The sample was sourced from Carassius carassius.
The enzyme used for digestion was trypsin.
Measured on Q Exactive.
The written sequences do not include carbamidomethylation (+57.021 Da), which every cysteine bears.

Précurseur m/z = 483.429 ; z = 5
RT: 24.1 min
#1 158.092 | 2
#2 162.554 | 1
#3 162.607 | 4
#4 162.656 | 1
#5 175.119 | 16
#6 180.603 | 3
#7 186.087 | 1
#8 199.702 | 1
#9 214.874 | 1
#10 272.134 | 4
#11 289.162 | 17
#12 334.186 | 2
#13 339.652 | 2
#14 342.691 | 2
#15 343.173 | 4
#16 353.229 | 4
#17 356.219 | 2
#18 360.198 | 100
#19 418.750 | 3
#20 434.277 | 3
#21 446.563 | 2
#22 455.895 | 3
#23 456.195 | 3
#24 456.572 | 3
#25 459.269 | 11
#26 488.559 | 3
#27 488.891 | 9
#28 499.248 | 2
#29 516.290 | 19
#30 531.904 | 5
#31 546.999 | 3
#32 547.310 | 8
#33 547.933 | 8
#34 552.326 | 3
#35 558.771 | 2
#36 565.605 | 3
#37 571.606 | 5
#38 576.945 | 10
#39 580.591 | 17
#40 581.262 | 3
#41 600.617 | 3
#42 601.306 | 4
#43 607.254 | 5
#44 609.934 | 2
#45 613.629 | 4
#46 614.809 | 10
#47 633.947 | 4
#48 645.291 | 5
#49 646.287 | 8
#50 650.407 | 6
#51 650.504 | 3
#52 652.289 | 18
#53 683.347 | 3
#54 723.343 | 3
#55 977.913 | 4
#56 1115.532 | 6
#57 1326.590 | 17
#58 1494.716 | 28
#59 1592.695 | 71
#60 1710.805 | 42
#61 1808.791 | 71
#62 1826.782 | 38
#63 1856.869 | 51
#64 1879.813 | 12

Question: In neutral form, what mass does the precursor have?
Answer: 2412.109 Da, obtained as 5 × (m/z − 1.00728).

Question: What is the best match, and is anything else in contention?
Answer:
#1 RLT(ph)GHHETSNIHEFSAGVANR, very high

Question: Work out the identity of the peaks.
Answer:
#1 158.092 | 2 y1-NH3
#2 162.554 | 1 unknown
#3 162.607 | 4 unknown
#4 162.656 | 1 unknown
#5 175.119 | 16 y1
#6 180.603 | 3 y3++
#7 186.087 | 1 AN internal
#8 199.702 | 1 unknown
#9 214.874 | 1 unknown
#10 272.134 | 4 y2-NH3
#11 289.162 | 17 y2
#12 334.186 | 2 unknown
#13 339.652 | 2 unknown
#14 342.691 | 2 b6-H3PO4++
#15 343.173 | 4 y3-NH3
#16 353.229 | 4 b3-H3PO4
#17 356.219 | 2 unknown
#18 360.198 | 100 y3
#19 418.750 | 3 unknown
#20 434.277 | 3 unknown
#21 446.563 | 2 unknown
#22 455.895 | 3 unknown
#23 456.195 | 3 b7++
#24 456.572 | 3 unknown
#25 459.269 | 11 y4
#26 488.559 | 3 b12+++
#27 488.891 | 9 unknown
#28 499.248 | 2 unknown
#29 516.290 | 19 y5
#30 531.904 | 5 unknown
#31 546.999 | 3 unknown
#32 547.310 | 8 b5-H3PO4
#33 547.933 | 8 unknown
#34 552.326 | 3 unknown
#35 558.771 | 2 unknown
#36 565.605 | 3 unknown
#37 571.606 | 5 unknown
#38 576.945 | 10 unknown
#39 580.591 | 17 b14+++
#40 581.262 | 3 unknown
#41 600.617 | 3 unknown
#42 601.306 | 4 unknown
#43 607.254 | 5 b10++
#44 609.934 | 2 unknown
#45 613.629 | 4 unknown
#46 614.809 | 10 b11-H3PO4++
#47 633.947 | 4 unknown
#48 645.291 | 5 b5
#49 646.287 | 8 unknown
#50 650.407 | 6 unknown
#51 650.504 | 3 unknown
#52 652.289 | 18 b17+++
#53 683.347 | 3 b12-H3PO4++
#54 723.343 | 3 unknown
#55 977.913 | 4 b17++
#56 1115.532 | 6 b10-H3PO4
#57 1326.590 | 17 b11
#58 1494.716 | 28 b13-H3PO4
#59 1592.695 | 71 b13
#60 1710.805 | 42 unknown
#61 1808.791 | 71 b15-H2O
#62 1826.782 | 38 b15
#63 1856.869 | 51 b17-H3PO4
#64 1879.813 | 12 b16-H2O

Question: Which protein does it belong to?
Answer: Glutamine synthetase (LOC113045628, A0A6P6JQK7, Carassius auratus), residues 299 to 319 (other genes whose proteins hold it: 2).

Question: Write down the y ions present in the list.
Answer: y1, y2, y3, y4 and y5.

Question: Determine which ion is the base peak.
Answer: That's y3 at m/z 360.198, in other words the last 3 residues (ANR), charge 1+.

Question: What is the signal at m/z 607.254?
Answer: m/z 607.254 is due to b10++, that is, the first 10 residues (RLTGHHETSN), charge 2+.